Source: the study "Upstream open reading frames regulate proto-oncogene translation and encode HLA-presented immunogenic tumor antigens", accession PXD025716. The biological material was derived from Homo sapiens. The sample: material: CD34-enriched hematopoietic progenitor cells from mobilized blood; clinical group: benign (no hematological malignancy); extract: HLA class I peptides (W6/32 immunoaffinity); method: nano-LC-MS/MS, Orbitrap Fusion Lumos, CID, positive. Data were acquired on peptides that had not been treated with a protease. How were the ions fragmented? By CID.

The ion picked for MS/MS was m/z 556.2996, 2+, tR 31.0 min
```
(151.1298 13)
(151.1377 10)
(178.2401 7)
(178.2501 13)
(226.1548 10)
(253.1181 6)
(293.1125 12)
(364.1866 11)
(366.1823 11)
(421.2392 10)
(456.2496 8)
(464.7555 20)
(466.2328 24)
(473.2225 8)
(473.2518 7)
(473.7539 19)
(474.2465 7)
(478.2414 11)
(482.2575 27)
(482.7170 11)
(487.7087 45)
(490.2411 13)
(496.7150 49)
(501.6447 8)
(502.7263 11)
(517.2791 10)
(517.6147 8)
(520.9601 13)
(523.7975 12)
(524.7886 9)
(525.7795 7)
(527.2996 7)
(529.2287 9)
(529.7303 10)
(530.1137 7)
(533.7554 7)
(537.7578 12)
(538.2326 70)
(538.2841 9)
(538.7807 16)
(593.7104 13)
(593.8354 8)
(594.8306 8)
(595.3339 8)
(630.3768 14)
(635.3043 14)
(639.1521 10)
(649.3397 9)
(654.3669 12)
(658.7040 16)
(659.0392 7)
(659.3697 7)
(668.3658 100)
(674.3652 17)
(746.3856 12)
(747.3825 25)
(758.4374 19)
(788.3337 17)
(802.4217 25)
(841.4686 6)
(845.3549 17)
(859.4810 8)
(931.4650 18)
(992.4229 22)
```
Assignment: KRTLMQTSF [90%]
PTMs: none; Chemical formula: C48H82N14O14S; Theoretical neutral mass: 1110.5856 Da; Error: -0.8 ppm; Explained intensity: 10%; Cleavages seen: 4 of 8; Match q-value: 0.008; Protein: Unhealthy ribosome biogenesis protein 2 homolog (URB2, Q14146); Taxon: Homo sapiens; Measured neutral mass: 1110.585 Da; Residues the ladder does not order: K1-M5
Assigned peaks: y2 at 253.1181 | b7-18^2+ at 421.2392 | b8-18^2+ at 464.7555 | b8^2+ at 473.7539 | b5 at 630.3768 | b6 at 758.4374 | b7-18 at 841.4686 | b7 at 859.4810
Likely also present: GRTYPVQEY/2 at m/z 556.77, with b4 at 478.2414 | y5 at 635.3043 | b6 at 674.3652 | b7 at 802.4217 | b8 at 931.4650